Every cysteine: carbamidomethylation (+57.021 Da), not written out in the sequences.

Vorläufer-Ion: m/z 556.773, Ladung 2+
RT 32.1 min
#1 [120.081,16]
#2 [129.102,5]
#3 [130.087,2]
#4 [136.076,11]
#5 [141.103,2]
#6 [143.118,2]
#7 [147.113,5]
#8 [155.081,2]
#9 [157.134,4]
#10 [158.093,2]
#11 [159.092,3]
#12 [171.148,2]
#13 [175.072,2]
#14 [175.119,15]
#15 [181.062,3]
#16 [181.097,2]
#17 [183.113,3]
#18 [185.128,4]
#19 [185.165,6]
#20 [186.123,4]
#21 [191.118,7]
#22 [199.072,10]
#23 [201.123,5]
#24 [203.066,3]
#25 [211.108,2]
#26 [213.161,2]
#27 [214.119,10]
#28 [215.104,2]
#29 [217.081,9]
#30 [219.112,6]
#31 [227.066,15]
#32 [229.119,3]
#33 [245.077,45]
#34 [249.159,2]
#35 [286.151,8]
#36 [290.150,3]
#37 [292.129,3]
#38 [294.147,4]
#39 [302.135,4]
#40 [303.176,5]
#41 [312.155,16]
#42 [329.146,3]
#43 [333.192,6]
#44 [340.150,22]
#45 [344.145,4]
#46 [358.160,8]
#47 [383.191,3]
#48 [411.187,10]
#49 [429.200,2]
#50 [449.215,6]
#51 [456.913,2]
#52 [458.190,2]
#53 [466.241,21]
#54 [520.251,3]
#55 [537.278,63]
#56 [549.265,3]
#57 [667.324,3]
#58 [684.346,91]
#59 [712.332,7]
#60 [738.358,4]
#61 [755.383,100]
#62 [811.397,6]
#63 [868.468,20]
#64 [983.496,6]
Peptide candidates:
  Q(+0.98)DIAFAYQR 99%
Elemental formula: C50H73N13O16 | Calculated mass: 1111.5298 Da | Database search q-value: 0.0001 | Source protein: Annexin A2 (ANXA2, P07355) | Position in protein: 69-77
Fragment annotation: 120.081 (immonium F), 136.076 (immonium Y), 157.134 (internal IA-CO), 158.093 (y1-NH3+), 175.119 (y1+), 185.128 (internal IA), 191.118 (internal AF-CO), 201.123 (internal DI-CO), 217.081 (a2+), 219.112 (internal AF), 227.066 (b2-H2O+), 229.119 (internal DI), 245.077 (b2+), 286.151 (y2-NH3+), 290.150 (internal AFA), 292.129 (internal YQ), 303.176 (y2+), 340.150 (b3-H2O+), 358.160 (b3+), 411.187 (b4-H2O+), 429.200 (b4+), 449.215 (y3-NH3+), 466.241 (y3+), 520.251 (y4-NH3+), 537.278 (y4+), 667.324 (y5-NH3+), 684.346 (y5+), 738.358 (y6-NH3+), 755.383 (y6+), 868.468 (y7+), 983.496 (y8+)

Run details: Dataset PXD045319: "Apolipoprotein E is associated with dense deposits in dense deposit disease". The sample was taken from Homo sapiens. Enzyme used for proteolysis: trypsin.